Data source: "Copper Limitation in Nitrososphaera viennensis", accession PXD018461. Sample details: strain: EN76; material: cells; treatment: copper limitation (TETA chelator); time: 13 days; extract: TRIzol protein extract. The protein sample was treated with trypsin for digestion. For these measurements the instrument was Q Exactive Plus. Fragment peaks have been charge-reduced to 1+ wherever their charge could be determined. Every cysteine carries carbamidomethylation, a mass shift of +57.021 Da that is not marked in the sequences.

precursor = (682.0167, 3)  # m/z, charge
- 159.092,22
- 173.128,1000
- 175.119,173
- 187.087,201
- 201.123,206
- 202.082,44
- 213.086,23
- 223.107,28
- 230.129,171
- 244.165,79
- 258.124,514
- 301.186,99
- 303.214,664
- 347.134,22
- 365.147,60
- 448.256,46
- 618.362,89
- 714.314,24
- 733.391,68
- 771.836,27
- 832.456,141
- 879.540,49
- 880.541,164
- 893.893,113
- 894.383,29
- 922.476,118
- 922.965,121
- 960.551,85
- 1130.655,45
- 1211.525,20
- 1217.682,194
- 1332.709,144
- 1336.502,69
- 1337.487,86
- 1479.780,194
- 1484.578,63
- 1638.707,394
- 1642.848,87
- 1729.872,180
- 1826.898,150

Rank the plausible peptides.
SLNSYFDSGLKVDGIFGPK 99%

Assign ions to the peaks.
{"y2": 244.165, "y3": 301.186, "y4": 448.256, "y6": 618.362, "y7": 733.391, "y8": 832.456, "y9": 960.551, "y11": 1130.655, "y12": 1217.682, "y13": 1332.709, "y14": 1479.780, "y15": 1642.848, "y16": 1729.872, "y17++": 922.476, "b2": 201.123, "y17-NH3": 1826.898, "a2": 173.128, "internal NS": 202.082, "internal NSY-H2O": 347.134, "internal NSY": 365.147}

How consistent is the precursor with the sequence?
Error in ppm: -1.5 (calculated m/z 682.0177).

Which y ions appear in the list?
y2, y3, y4, y6, y7, y8, y9, y11, y12, y13, y14, y15, y16 and y17.

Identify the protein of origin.
Peptidoglycan binding-like domain-containing protein (NVIE_023750, A0A060HT28), residues 246 to 264.